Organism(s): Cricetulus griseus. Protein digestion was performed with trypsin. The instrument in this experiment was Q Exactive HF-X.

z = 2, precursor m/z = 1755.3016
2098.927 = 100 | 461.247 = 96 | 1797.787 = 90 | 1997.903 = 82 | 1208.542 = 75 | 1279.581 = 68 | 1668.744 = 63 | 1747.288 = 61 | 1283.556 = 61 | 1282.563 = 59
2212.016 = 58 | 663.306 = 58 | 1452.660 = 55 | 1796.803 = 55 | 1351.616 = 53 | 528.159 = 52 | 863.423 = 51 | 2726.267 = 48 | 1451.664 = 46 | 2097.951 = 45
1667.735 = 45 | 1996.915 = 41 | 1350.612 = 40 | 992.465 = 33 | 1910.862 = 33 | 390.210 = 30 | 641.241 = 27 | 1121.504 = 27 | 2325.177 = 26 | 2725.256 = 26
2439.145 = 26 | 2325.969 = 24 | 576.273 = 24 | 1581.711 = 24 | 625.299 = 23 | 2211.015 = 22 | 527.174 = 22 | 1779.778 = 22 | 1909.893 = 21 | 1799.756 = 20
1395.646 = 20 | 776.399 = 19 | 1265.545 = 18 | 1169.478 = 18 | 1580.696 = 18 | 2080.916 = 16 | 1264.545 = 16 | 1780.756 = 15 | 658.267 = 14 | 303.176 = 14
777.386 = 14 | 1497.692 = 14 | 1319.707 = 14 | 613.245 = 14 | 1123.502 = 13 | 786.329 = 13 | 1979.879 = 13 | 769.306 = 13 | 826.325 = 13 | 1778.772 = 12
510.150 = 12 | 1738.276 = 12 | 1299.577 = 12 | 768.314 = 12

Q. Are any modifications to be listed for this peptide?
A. Yes. Reportable: deamidation on N29.

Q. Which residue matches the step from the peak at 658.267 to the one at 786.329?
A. Measured gap 128.062 versus residue mass 128.059: a match to glutamine (Q).

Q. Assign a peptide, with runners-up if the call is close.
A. {"QADDDIQGTQNLLTSIESETAASEESLSN(+0.98)ASQR": "99%"}

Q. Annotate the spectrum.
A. 303.176 -> y(2), 390.210 -> y(3), 461.247 -> y(4), 576.273 -> y(5), 663.306 -> y(6), 776.399 -> y(7), 863.423 -> y(8), 992.465 -> y(9), 1121.504 -> y(10), 1208.542 -> y(11), 1279.581 -> y(12), 1350.612 -> y(13), 1451.664 -> y(14), 1580.696 -> y(15), 1667.735 -> y(16), 1796.803 -> y(17), 1909.893 -> y(18), 1996.915 -> y(19), 2097.951 -> y(20), 2211.015 -> y(21), 658.267 -> b(6), 786.329 -> b(7), 1299.577 -> b(12), 1778.772 -> y(17)-H2O, 1779.778 -> y(17)-NH3, 1979.879 -> y(19)-NH3, 2080.916 -> y(20)-NH3, 527.174 -> b(5)-H2O, 528.159 -> b(5)-NH3, 641.241 -> b(6)-NH3, 768.314 -> b(7)-H2O, 769.306 -> b(7)-NH3, 826.325 -> b(8)-NH3, 1169.478 -> b(11)-NH3, 1282.563 -> b(12)-NH3, 1395.646 -> b(13)-NH3, 1283.556 -> b(12)-NH3+i, 1351.616 -> y(13)+i, 1452.660 -> y(14)+i, 1581.711 -> y(15)+i, 1668.744 -> y(16)+i, 1997.903 -> y(19)+i

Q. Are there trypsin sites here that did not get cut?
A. No missed sites.